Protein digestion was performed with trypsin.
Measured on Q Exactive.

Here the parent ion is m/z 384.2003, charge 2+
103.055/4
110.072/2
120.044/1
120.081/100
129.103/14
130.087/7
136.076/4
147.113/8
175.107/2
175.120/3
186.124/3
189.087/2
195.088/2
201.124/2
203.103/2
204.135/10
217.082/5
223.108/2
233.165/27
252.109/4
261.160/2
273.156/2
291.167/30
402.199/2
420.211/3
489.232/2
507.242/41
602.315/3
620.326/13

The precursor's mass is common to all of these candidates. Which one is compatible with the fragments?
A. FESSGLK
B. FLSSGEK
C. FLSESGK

C.

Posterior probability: 99%
Identified fragments: 120.081 is imm. F | 129.103 is y1-H2O+ | 130.087 is y1-NH3+ | 147.113 is y1+ | 186.124 is y2-H2O+ | 189.087 is SE-CO internal | 201.124 is LS internal | 204.135 is y2+ | 217.082 is SE internal | 233.165 is a2+ | 261.160 is b2+ | 273.156 is y3-H2O+ | 291.167 is y3+ | 402.199 is y4-H2O+ | 420.211 is y4+ | 489.232 is y5-H2O+ | 507.242 is y5+ | 602.315 is y6-H2O+ | 620.326 is y6+